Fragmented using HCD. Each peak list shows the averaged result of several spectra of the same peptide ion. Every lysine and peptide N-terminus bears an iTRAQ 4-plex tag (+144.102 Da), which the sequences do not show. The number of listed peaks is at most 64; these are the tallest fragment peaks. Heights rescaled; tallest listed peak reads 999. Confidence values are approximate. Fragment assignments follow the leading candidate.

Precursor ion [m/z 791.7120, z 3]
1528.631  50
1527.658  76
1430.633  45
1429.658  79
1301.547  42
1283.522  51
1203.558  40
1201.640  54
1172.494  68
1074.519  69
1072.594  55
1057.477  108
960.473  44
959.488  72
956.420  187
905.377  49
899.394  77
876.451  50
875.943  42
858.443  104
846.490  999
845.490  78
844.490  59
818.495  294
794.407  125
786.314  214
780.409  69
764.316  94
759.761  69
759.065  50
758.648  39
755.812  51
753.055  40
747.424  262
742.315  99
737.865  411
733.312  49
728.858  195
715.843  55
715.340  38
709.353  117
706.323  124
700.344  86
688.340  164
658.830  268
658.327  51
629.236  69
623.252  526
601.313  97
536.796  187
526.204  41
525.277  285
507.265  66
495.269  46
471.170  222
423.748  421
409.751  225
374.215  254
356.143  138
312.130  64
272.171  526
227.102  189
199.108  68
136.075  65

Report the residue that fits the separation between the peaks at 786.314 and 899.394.
With a residue mass of 113.084, leucine or isoleucine (L/I) matches the gap of 113.080.

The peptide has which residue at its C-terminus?
Arginine (R).

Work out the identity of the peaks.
[(136.075, "imm(Y)"), (199.108, "int PE-CO"), (227.102, "int PE"), (272.171, "y2+"), (312.130, "y5++"), (356.143, "int PEE"), (374.215, "b5++"), (423.748, "b6++"), (471.170, "int PEED"), (525.277, "y5-H3PO4+"), (526.204, "y4+"), (536.796, "b8++"), (601.313, "b9++"), (623.252, "y5+"), (629.236, "int PEEDTG"), (658.830, "b10++"), (688.340, "y6-H3PO4+"), (700.344, "b11-H2O++"), (709.353, "b11++"), (715.340, "y13-H3PO4++"), (715.843, "y13-H3PO4++ M+1"), (728.858, "b12-H2O++"), (737.865, "b12++"), (747.424, "b5+"), (755.812, "y13-NH3++"), (764.316, "y13++"), (786.314, "y6+"), (794.407, "b13++"), (818.495, "a6+"), (846.490, "b6+"), (858.443, "y8-H3PO4+"), (875.943, "b14++"), (876.451, "b14++ M+1"), (899.394, "y7+"), (956.420, "y8+"), (959.488, "y9-H3PO4+"), (1057.477, "y9+"), (1072.594, "b8+"), (1074.519, "y10-H3PO4+"), (1172.494, "y10+"), (1201.640, "b9+"), (1203.558, "y11-H3PO4+"), (1283.522, "y11-H2O+"), (1301.547, "y11+"), (1429.658, "y13-H3PO4+")]

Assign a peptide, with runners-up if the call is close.
KGESGVPEEDTGLYPSS[Phospho]PR
Confidence in the match: strong

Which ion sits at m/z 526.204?
At m/z 526.204: y4+, corresponding to the last 4 residues (SSPR), charge 1+.